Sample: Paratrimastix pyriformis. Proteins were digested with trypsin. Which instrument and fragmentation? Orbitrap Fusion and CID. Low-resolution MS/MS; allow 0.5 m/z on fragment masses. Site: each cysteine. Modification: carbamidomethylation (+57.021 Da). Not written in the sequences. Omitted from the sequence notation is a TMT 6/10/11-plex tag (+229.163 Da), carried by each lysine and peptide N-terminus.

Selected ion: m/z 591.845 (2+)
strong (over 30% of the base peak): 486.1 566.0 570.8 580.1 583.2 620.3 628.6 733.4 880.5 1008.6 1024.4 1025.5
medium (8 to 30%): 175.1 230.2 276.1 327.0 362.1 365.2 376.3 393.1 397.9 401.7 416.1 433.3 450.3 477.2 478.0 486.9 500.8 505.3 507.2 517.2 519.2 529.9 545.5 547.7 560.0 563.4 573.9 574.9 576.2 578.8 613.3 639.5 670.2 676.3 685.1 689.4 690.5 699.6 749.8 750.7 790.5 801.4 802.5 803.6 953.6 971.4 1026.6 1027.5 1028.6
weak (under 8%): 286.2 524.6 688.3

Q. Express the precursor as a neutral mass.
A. Take the m/z, subtract 1.00728, multiply what remains by 2, and you get 1181.675 Da.

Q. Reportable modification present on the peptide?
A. None to report.

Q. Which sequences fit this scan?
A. YNLLFQR
Estimated confidence: 99%
Other contenders: none in contention

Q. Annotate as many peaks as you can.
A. [(733.4, "b4"), (583.2, "parent-H2O^2"), (620.3, "b3"), (880.5, "b5"), (1008.6, "b6"), (790.5, "y6"), (393.1, "b1"), (507.2, "b2"), (676.3, "y5"), (563.4, "y4"), (450.3, "y3"), (175.1, "y1"), (365.2, "a1"), (286.2, "y2-NH3")]

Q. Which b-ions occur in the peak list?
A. b1, b2, b3, b4, b5 and b6.

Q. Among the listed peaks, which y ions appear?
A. y1, y3, y4, y5 and y6.